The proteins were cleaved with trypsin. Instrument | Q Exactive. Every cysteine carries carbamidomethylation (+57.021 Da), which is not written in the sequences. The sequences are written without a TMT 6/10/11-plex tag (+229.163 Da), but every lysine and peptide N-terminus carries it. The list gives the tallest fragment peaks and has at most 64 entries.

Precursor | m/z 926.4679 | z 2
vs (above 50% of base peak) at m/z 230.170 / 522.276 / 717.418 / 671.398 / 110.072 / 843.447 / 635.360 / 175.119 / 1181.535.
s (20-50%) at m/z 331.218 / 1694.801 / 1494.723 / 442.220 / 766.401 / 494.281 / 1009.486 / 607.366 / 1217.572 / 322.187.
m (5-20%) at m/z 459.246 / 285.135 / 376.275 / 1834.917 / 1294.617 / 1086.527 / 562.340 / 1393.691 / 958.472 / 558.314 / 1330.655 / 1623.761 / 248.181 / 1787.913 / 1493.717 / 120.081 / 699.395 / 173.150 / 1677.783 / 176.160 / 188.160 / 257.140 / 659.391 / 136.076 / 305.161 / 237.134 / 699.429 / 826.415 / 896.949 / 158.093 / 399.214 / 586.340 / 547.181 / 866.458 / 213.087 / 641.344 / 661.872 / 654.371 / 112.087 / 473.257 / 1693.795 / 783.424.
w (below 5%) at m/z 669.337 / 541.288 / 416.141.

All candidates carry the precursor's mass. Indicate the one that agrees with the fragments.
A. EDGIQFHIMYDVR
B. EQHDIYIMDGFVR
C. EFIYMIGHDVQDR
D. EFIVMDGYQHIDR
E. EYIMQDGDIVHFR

E, EYIMQDGDIVHFR.

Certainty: 99%
Peak assignments: {"imm. H": 110.072, "imm. R-NH3": 112.087, "imm. F": 120.081, "imm. Y": 136.076, "y1-NH3": 158.093, "y1": 175.119, "tag ion": 230.170, "int VH": 237.134, "int HF-CO": 257.140, "int HF": 285.135, "y2-NH3": 305.161, "y2": 322.187, "a1": 331.218, "int QDGD": 416.141, "y3-NH3": 442.220, "y3": 459.246, "a2": 494.281, "b2": 522.276, "y4-NH3": 541.288, "y4": 558.314, "a3": 607.366, "b3": 635.360, "y5-NH3": 654.371, "y5": 671.398, "b4": 766.401, "y7-NH3": 826.415, "y7": 843.447, "y8": 958.472, "b6": 1009.486, "y9": 1086.527, "b8": 1181.535, "y10": 1217.572, "b9": 1294.617, "y11": 1330.655, "b10": 1393.691, "y12": 1493.717}